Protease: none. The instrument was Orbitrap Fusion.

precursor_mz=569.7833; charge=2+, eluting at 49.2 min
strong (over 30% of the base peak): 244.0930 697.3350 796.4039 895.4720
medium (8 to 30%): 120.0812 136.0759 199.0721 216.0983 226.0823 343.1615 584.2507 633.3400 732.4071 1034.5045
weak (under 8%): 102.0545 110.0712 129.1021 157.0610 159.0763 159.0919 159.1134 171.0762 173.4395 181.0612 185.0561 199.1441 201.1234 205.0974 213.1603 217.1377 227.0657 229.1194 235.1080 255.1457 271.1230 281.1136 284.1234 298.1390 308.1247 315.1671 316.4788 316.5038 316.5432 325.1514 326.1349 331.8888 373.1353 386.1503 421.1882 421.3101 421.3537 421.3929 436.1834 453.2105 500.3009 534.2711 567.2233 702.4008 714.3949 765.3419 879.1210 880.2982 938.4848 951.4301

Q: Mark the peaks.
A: 453.2105: y3 +RDY; 584.2507: y4 +M; 697.3350: y5 +I; 796.4039: y6 +V; 895.4720: y7 +V; 244.0930: b2 +NE; 343.1615: b3 +V; 436.1834: y3-NH3; 567.2233: y4-NH3; 226.0823: b2-H2O; 227.0657: b2-NH3; 325.1514: b3-H2O; 326.1349: b3-NH3; 216.0983: a2; 315.1671: a3; 199.1441: VV internal; 201.1234: EV-CO internal; 213.1603: VI internal; 229.1194: EV internal; 500.3009: VIMR internal; 102.0545: E immonium; 136.0759: Y immonium

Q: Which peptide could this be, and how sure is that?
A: NEVVIMRDY
Match confidence: very high

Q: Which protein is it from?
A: Serine/threonine-protein kinase PAK 4 (PAK4, O96013), residues 365 to 373; number of other genes with the same peptide: 2.

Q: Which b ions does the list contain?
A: b2 and b3.